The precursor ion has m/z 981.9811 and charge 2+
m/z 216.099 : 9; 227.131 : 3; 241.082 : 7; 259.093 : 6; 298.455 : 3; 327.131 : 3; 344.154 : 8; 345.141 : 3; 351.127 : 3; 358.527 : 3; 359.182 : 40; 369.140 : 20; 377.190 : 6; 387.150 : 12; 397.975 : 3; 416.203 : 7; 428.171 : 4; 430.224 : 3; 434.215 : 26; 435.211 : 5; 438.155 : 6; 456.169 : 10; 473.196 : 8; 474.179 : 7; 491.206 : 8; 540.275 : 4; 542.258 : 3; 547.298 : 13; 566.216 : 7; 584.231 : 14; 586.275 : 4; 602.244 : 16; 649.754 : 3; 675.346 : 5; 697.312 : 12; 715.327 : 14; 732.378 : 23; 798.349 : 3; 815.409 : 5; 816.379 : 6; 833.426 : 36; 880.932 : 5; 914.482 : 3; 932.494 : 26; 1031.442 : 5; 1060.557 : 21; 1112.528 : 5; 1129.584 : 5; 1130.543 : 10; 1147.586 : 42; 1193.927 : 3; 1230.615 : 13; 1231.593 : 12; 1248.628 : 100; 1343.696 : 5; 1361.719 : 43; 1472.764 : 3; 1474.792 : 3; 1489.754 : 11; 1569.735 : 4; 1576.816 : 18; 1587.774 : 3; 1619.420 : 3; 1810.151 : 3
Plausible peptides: {"EEQSQITSQVTGQIGW[Oxidation]R": "75%"}
Assigned peaks: QS internal (216.099), b2-H2O (241.082), b2 (259.093), EQS-H2O internal (327.131), QSQ internal (344.154), EQS internal (345.141), y2-H2O (359.182), b3-H2O (369.140), y2 (377.190), b3 (387.150), y3-H2O (416.203), y3 (434.215), b4-H2O (456.169), EQSQ internal (473.196), b4 (474.179), y4 (547.298), b5-H2O (584.231), b5 (602.244), y5 (675.346), b6-H2O (697.312), b6 (715.327), y6 (732.378), b7-H2O (798.349), y7-H2O (815.409), b7 (816.379), y7 (833.426), y8-H2O (914.482), y8 (932.494), y9 (1060.557), b10-H2O (1112.528), y10-H2O (1129.584), b10 (1130.543), y10 (1147.586), y11-H2O (1230.615), b11 (1231.593), y11 (1248.628), y12-H2O (1343.696), y12 (1361.719), y13-NH3 (1472.764), y13 (1489.754), b15-NH3 (1569.735), y14 (1576.816)

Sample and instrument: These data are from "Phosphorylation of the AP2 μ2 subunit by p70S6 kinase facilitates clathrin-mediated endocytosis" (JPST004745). The sample was prepared from Rattus rattus. The study asks whether p70S6 kinase phosphorylates the μ2 subunit (Ap2m1) of the endocytic adaptor complex AP2. Ap2m1 (μ2) protein analysed for phosphosites on an LTQ Orbitrap Elite. Recorded for this sample: treatment: p70S6 kinase inhibitor. The proteins underwent trypsin digestion. Peptides were fragmented with HCD and the spectra were recorded on LTQ Orbitrap Elite.